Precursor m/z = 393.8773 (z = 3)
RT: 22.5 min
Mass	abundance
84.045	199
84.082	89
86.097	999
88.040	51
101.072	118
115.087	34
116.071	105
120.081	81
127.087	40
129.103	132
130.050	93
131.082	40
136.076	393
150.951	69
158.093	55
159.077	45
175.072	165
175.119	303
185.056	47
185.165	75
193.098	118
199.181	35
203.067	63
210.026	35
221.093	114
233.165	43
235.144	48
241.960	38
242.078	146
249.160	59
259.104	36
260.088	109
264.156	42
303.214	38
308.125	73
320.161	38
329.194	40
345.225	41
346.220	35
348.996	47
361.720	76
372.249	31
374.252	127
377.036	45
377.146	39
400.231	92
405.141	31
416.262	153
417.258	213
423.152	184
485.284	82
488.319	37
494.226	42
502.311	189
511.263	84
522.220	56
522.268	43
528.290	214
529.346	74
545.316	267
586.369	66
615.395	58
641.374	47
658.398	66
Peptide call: DSGYVIQAK[Carbamyl]R [90%]
Chemical formula: C50H82N16O17
Monoisotopic mass: 1178.6044 Da
Backbone bonds with an ion: 8 of 9
Protein match: DNA-directed RNA polymerase subunit beta (rpoB, A0A0S4KTQ2)
Location: 718-727
Neutral mass: 1178.610 Da
Residues whose order the peaks leave open: D1-S2
Matched peaks:
- 175.12: y1
- 346.22: y2
- 417.26: y3
- 545.32: y4
- 658.40: y5
- 203.07: b2
- 260.09: b3
- 423.15: b4
- 522.22: b5
- 158.09: y1-NH3
- 329.19: y2-NH3
- 400.23: y3-NH3
- 528.29: y4-NH3
- 641.37: y5-NH3
- 185.06: b2-H2O
- 242.08: b3-H2O
- 405.14: b4-H2O
- 88.04: a1
- 175.07: a2
- 494.23: a5
- 193.10: int GY-CO
- 221.09: int GY
- 308.13: int SGY
- 320.16: int GYV
- 84.05: imm Q-NH3
- 86.10: imm L/I
- 101.07: imm Q
- 136.08: imm Y

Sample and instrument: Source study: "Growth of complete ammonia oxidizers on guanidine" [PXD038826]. Organism of origin: Candidatus Nitrospira inopinata. Enzyme used for proteolysis: trypsin. Acquired on Q Exactive HF with HCD.